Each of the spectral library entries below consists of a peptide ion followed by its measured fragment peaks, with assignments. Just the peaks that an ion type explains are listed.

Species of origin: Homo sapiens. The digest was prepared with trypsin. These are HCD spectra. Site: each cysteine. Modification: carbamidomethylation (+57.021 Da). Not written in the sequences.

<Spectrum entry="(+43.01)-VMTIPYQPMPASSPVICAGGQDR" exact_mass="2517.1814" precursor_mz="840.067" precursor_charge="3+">
<peakList>
<Peak mz="175.1184" intensity="34" ann="y1"/>
<Peak mz="183.1490" intensity="38" ann="IP-CO internal"/>
<Peak mz="197.1272" intensity="27" ann="PV internal"/>
<Peak mz="201.1051" intensity="27" ann="PM-CO internal"/>
<Peak mz="211.1438" intensity="36" ann="IP internal"/>
<Peak mz="229.0978" intensity="38" ann="PM internal"/>
<Peak mz="233.1282" intensity="172" ann="PY-CO internal"/>
<Peak mz="261.1233" intensity="208" ann="PY internal"/>
<Peak mz="274.1211" intensity="170" ann="b2"/>
<Peak mz="357.1576" intensity="1000" ann="b3-H2O"/>
<Peak mz="375.1678" intensity="202" ann="b3"/>
<Peak mz="389.1821" intensity="338" ann="PYQ internal"/>
<Peak mz="470.2400" intensity="249" ann="b4-H2O"/>
<Peak mz="486.2368" intensity="37" ann="PYQP internal"/>
<Peak mz="532.2480" intensity="47" ann="y5"/>
<Peak mz="603.2810" intensity="37" ann="y6"/>
<Peak mz="763.3124" intensity="156" ann="y7"/>
<Peak mz="876.3977" intensity="115" ann="y8"/>
<Peak mz="1072.5114" intensity="245" ann="y10"/>
<Peak mz="1159.5566" intensity="43" ann="y11"/>
<Peak mz="1246.5781" intensity="56" ann="y12"/>
<Peak mz="1414.6742" intensity="318" ann="y14"/>
<Peak mz="1642.7792" intensity="222" ann="b15"/>
</peakList>
</Spectrum>
Assignment confidence: 99%